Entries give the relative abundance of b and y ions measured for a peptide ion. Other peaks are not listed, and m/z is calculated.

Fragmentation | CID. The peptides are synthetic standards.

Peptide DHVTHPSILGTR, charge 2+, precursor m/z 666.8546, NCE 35
1158.590  2.0% (b11)
1080.616  24.0% (y10)
1057.542  2.0% (b10)
1000.521  4.0% (b9)
981.548  82.0% (y9)
887.437  4.0% (b8)
880.500  46.0% (y8)
743.441  100.0% (y7)
687.321  2.0% (b6)
646.388  8.0% (y6)
609.341  100.0% (y11 2+)
590.268  26.0% (b5)
579.799  4.0% (b11 2+)
559.356  2.0% (y5)
540.812  20.0% (y10 2+)
529.275  2.0% (b10 2+)
491.277  4.0% (y9 2+)
453.209  14.0% (b4)
446.272  6.0% (y4)
444.222  4.0% (b8 2+)
440.754  30.0% (y8 2+)
352.162  28.0% (b3)
333.188  4.0% (y3)
276.167  6.0% (y2)
253.093  28.0% (b2)

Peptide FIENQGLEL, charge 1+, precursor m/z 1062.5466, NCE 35
931.452  100.0% (b8)
915.478  6.2% (y8)
802.409  76.9% (b7)
689.325  18.5% (b6)
673.352  29.2% (y6)
632.304  30.8% (b5)
559.309  15.4% (y5)
504.245  4.6% (b4)
431.250  1.5% (y4)
390.202  4.6% (b3)

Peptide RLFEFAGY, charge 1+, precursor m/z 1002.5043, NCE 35
846.403  3.0% (y7)
821.430  100.0% (b7)
764.409  32.0% (b6)
733.319  3.0% (y6)
693.372  18.0% (b5)
586.251  1.0% (y5)
546.303  100.0% (b4)
457.208  5.0% (y4)
417.261  13.0% (b3)

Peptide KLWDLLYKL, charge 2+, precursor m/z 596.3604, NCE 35
1063.619  38.0% (y8)
1060.619  11.0% (b8)
950.535  46.0% (y7)
932.524  100.0% (b7)
769.461  39.0% (b6)
764.455  12.0% (y6)
656.377  10.0% (b5)
649.428  31.0% (y5)
543.293  31.0% (b4)
536.344  10.0% (y4)
530.813  11.0% (b8 2+)
466.766  1.0% (b7 2+)
428.266  6.0% (b3)
423.260  16.0% (y3)
260.197  21.0% (y2)
242.186  6.0% (b2)

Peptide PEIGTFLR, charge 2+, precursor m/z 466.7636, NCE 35
835.467  15.0% (y7)
758.408  1.0% (b7)
706.425  100.0% (y6)
593.341  54.0% (y5)
536.319  7.0% (y4)
435.271  6.0% (y3)
397.208  2.0% (b4)
340.187  15.0% (b3)
288.203  2.0% (y2)
227.103  52.0% (b2)
175.119  2.0% (y1)

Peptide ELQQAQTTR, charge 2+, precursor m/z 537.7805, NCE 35
900.442  8.0% (b8)
832.427  12.0% (y7)
799.394  6.0% (b7)
704.369  56.0% (y6)
698.347  14.0% (b6)
576.310  60.0% (y5)
570.288  8.0% (b5)
505.273  100.0% (y4)
499.251  6.0% (b4)
473.259  12.0% (y8 2+)
416.717  52.0% (y7 2+)
377.214  92.0% (y3)
371.193  4.0% (b3)
352.688  52.0% (y6 2+)
276.167  20.0% (y2)
243.134  4.0% (b2)
175.119  12.0% (y1)

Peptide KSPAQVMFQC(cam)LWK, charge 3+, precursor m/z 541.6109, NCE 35
1111.543  3.5% (y8)
1017.519  2.3% (b9)
1012.474  15.1% (y7)
889.460  8.1% (b8)
881.434  83.7% (y6)
747.865  9.3% (y12 2+)
742.392  25.6% (b7)
738.860  100.0% (b12 2+)
734.365  40.7% (y5)
704.349  4.7% (y11 2+)
655.823  11.6% (y10 2+)
645.820  48.8% (b11 2+)
620.304  2.3% (y9 2+)
611.351  79.1% (b6)
606.307  30.2% (y4)
589.278  7.0% (b10 2+)
556.275  15.1% (y8 2+)
512.283  31.4% (b5)
509.263  30.2% (b9 2+)
506.741  29.1% (y7 2+)
446.276  25.6% (y3)
445.234  34.9% (b8 2+)
441.221  45.3% (y6 2+)
384.224  4.7% (b4)
371.699  40.7% (b7 2+)
367.686  5.8% (y5 2+)
333.192  52.3% (y2)
306.179  25.6% (b6 2+)
303.657  8.1% (y4 2+)
256.645  7.0% (b5 2+)
157.097  1.2% (b3 2+)